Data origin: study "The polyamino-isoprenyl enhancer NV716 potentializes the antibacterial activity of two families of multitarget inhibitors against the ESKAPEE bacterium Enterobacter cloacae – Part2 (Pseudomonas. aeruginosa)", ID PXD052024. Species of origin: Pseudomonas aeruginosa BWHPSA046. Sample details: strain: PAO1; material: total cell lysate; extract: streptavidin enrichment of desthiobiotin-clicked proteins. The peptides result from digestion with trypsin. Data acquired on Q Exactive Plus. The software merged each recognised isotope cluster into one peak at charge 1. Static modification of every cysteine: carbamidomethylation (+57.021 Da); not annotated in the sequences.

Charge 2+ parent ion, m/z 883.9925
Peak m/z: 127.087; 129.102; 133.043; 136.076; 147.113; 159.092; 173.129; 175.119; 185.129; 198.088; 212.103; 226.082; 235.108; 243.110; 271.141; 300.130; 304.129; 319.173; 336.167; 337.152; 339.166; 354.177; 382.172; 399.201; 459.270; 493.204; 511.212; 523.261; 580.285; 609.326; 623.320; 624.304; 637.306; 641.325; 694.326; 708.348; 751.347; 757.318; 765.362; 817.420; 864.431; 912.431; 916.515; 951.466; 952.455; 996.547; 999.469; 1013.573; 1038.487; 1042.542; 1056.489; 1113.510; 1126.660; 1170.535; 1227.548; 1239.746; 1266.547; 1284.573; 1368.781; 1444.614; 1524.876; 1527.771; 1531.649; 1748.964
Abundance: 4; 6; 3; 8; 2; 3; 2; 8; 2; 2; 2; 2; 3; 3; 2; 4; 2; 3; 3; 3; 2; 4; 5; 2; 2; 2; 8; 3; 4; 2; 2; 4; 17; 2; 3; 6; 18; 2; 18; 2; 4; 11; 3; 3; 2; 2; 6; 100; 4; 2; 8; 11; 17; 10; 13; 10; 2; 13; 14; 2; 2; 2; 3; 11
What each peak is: y1 +R = 175.12, y9 = 916.52, y10 +P = 1013.57, y11 +L = 1126.66, y12 +L = 1239.75, y13 +E = 1368.78, y15 +GV = 1524.88, b2 +QN = 243.11, b3 +G = 300.13, b4 +V = 399.20, b6 +EL = 641.33, y10-NH3 = 996.55, b2-NH3 = 226.08, b4-NH3 = 382.17, b5-NH3 = 511.21, b6-H2O = 623.32, b6-NH3 = 624.30, int NGV = 271.14
Proposed peptides: {"QNGVELLPGTNVTGVLR": "99%"}
Modified residues: none
Molecular formula: C76H131N23O25
Calculated mass: 1765.9686 Da
Intensity explained: 44%
Cleavages seen: 8 of 16
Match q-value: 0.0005
From protein: Hydrogen cyanide synthase subunit HcnC (hcnC, G3XD12)
Taxon: Pseudomonas aeruginosa
Order taken from the database: Q1-N2, G9-L16